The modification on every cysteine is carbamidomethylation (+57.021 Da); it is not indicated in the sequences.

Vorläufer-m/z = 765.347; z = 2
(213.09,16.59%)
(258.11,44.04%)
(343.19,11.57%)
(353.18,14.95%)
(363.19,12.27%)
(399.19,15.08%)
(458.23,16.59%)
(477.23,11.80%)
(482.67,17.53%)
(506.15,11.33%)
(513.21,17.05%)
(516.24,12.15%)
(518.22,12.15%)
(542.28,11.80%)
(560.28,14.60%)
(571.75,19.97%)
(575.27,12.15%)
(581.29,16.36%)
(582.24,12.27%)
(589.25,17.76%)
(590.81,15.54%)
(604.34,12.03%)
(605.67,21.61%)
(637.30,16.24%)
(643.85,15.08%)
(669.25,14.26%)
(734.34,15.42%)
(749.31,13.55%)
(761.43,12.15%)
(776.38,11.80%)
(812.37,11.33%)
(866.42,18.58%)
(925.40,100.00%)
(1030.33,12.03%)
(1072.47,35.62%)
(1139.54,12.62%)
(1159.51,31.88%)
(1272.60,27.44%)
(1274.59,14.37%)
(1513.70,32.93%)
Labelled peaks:
ion	m/z
y8	925.40
b3	258.11
y9	1072.47
y10	1159.51
y11	1272.60
y10-NH3++	571.75
b5	458.23
b4-H2O	353.18
Candidate: DAALSFN(deam)GTQYEGR
Conf.: low
Could also be: DAALSFNGTQ(deam)YEGR [very low]
The peaks do not settle the modification site.
Observed mass: 1528.679 Da

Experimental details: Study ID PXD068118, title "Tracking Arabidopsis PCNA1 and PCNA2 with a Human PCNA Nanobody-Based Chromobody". The sample under study is from Arabidopsis thaliana. Sample conditions: material: flower buds; genotype: pPCNA1-PCNA1-TagRFP expressing; treatment: pull-down with RFP-Trap; extract: formaldehyde cross-linked RFP-Trap immunoprecipitate. Protein cleavage by trypsin. The experiment used timsTOF Pro 2 as its mass spectrometer.